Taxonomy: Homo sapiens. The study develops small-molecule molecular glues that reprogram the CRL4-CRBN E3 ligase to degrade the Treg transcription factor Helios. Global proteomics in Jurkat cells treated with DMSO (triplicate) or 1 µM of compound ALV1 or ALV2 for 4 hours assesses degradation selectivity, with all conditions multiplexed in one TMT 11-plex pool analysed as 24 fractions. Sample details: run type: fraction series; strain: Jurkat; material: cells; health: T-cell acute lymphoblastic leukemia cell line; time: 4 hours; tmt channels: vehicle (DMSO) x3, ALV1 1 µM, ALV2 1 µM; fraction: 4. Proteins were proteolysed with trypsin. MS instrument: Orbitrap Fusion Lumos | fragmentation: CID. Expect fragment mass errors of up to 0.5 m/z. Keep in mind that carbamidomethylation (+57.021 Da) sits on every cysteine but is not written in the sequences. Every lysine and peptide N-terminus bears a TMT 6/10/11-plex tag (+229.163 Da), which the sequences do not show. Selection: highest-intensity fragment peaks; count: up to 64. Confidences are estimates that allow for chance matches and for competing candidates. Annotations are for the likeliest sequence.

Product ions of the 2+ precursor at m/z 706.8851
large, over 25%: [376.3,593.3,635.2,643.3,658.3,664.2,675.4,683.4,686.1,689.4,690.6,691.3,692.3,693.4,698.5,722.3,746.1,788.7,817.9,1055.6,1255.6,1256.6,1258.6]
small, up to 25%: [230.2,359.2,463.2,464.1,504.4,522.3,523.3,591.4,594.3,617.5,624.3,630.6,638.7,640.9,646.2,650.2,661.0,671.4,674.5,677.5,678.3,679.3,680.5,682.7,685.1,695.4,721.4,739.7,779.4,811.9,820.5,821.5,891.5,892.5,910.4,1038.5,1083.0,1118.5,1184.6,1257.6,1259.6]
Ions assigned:
* 376.3 = y1+ +K
* 504.4 = y2+ +Q
* 635.2 = y3+ +M
* 692.3 = y4+ +G
* 820.5 = y5+ +Q
* 891.5 = y6+ +A
* 359.2 = b1+ +E
* 522.3 = b2+ +Y
* 593.3 = b3+ +A
* 721.4 = b4+ +Q
* 892.5 = b6-NH3+
Candidate: EYAQGMQK 99%
Elemental formula: C56[13C]8H103N13[15N]2O18S
Calculated mass: 1411.7535 Da
From protein: F-BAR and double SH3 domains protein 2 (FCHSD2, O94868)
Residues: 52-59
Precursor neutral mass: 1411.756 Da